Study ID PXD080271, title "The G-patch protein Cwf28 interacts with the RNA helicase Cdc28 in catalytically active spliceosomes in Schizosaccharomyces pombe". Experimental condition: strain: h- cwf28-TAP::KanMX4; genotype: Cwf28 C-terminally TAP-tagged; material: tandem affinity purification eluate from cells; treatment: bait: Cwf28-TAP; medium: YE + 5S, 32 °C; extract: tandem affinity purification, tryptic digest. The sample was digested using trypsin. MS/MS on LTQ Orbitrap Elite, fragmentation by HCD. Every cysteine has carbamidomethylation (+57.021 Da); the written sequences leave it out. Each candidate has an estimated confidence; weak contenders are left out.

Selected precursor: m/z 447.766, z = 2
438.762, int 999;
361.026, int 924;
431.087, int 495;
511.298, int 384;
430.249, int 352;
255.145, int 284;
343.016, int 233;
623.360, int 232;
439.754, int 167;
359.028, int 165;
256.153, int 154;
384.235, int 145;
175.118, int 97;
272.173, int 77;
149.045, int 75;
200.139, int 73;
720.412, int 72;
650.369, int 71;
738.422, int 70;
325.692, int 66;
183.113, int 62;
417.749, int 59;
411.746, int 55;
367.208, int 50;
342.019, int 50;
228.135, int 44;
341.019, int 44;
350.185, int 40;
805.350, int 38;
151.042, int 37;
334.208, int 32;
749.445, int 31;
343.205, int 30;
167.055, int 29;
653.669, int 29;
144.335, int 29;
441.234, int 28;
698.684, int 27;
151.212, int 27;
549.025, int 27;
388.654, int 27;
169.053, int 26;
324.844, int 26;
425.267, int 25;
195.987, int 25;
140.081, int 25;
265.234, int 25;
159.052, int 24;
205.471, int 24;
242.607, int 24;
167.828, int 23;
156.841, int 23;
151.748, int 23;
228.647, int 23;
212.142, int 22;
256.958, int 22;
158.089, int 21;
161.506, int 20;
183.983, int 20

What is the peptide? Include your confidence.
QVRPAAPR, probability 95%

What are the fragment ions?
y1-NH3 158.09; y1 175.12; a2 200.14; b2 228.14; y2-NH3 255.15; y5(2+) 256.15; y2 272.17; y6-NH3(2+) 325.69; y6(2+) 334.21; y3 343.21; b3-NH3 367.21; b3 384.24; precursor-H2O(2+) 438.76; y5 511.30; b6 623.36; y6-NH3 650.37; b7 720.41; y7-NH3 749.45

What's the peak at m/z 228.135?
The signal at m/z 228.135 corresponds to b2, namely the first 2 residues (QV), charge 1+.

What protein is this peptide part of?
Small ribosomal subunit protein eS10B (rps1002, O13614), residues 94 to 101.